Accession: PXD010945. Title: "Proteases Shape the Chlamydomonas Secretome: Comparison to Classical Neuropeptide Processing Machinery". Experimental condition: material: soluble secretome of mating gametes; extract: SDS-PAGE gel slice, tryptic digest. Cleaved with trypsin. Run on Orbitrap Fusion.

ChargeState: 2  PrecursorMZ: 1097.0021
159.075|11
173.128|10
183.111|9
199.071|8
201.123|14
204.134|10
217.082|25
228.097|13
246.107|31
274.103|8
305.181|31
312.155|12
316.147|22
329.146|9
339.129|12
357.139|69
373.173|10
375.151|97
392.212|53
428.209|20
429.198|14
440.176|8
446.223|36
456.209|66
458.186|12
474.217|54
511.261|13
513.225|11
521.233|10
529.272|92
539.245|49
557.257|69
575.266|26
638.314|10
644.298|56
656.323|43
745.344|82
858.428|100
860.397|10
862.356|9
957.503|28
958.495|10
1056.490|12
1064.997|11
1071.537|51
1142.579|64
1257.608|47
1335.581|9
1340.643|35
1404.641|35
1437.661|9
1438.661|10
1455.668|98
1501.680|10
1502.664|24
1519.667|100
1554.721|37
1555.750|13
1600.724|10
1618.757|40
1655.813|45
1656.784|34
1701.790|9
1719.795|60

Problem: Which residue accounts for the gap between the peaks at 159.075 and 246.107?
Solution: Measured gap 87.032 versus residue mass 87.032: a match to serine (S).

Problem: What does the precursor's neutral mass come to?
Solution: 2191.990 Da, from (m/z − 1.00728) × 2.

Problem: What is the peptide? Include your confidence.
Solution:
1. TGSEVTVDM[Oxidation]DANVLTDHSTGK (prob. 99%)

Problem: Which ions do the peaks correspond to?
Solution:
159.08	b2
173.13	internal VT-CO
183.11	internal VT-H2O
199.07	internal SE-H2O
201.12	internal VT
204.13	y2
217.08	internal SE
228.10	b3-H2O
246.11	b3
274.10	internal GSE
305.18	y3
316.15	internal SEV
357.14	b4-H2O
373.17	internal GSEV
375.15	b4
392.21	y4
446.22	a5
456.21	b5-H2O
474.22	b5
511.26	y5-H2O
529.27	y5
557.26	b6-H2O
575.27	b6
644.30	y6
656.32	b7-H2O
745.34	y7
858.43	y8
860.40	y16^2+
957.50	y9
1065.00	parent-CH4SO^2+
1071.54	y10
1142.58	y11
1257.61	y12
1335.58	b13
1340.64	y13-CH4SO
1404.64	y13
1455.67	y14-CH4SO
1519.67	y14
1600.72	y15-H2O
1618.76	y15
1701.79	y16-H2O
1719.80	y16

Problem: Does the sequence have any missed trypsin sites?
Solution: No missed cleavages.

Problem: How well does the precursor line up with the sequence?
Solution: The expected m/z is 1097.0024, making the error -0.3 ppm.